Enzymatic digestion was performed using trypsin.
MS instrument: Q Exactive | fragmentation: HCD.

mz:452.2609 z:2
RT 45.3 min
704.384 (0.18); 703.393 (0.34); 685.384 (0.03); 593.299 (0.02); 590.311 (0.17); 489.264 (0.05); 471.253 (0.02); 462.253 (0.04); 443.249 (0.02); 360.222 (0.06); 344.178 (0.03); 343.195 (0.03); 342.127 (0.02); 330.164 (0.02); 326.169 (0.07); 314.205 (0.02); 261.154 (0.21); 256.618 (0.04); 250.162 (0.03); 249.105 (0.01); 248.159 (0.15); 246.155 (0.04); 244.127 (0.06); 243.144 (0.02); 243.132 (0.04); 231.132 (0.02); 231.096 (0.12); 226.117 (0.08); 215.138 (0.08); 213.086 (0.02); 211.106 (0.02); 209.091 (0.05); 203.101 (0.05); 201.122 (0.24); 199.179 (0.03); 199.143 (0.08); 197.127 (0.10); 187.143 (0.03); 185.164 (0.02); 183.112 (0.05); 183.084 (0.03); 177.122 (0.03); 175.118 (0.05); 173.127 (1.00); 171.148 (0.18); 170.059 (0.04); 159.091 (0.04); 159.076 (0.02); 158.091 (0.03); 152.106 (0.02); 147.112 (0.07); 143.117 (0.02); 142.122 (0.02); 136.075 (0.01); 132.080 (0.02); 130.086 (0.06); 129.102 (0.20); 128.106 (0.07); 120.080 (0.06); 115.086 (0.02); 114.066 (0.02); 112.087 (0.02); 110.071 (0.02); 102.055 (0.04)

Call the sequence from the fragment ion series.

The precursor ion (m/z 452.2609, charge 2+) has a neutral mass of 902.507 Da.

Beginning at water plus a proton (19.018), read the y ions from the C-terminus:
y1 147.112: +128.094 = K
y2 261.154: +114.042 = N
y3 360.222: +99.068 = V
y4 489.264: +129.042 = E
y5 590.311: +101.047 = T
y6 703.393: +113.082 = L/I
From the last y ion to the whole peptide (MH+): 200.12 = a mass that would fit L/I + S, or T + V

b series | from N-terminus | start H+ (1.007):
b2 201.122: +200.115 = a mass that would fit L/I + S, or T + V
b3 314.205: +113.083 = L/I

The steps fix {200.115}LTEVNK, where a mass stands for residues that they leave open. Leu and Ile weigh the same, so both are written L.

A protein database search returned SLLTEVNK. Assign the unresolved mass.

200.115: SL, 200.116 by calculation
Total: 902.507 Da calculated, 902.507 Da from the precursor.

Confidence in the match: almost certain
Interpreted peaks: 102.055 is E immonium | 129.102 is y1-18 | 130.086 is y1-17 | 147.112 is y1 | 173.127 is a2 | 183.112 is b2-18 | 187.143 is int. LT-28 | 197.127 is int. LT-18 | 201.122 is b2 | 203.101 is int. TE-28 | 213.086 is int. TE-18 | 215.138 is int. LT | 231.096 is int. TE | 243.144 is y2-18 | 244.127 is y2-17 | 261.154 is y2 | 314.205 is b3 | 326.169 is int. LTE-18 | 330.164 is int. TEV | 343.195 is y3-17 | 344.178 is int. LTE | 360.222 is y3 | 443.249 is precursor-18^2 | 471.253 is y4-18 | 489.264 is y4 | 590.311 is y5 | 685.384 is y6-18 | 703.393 is y6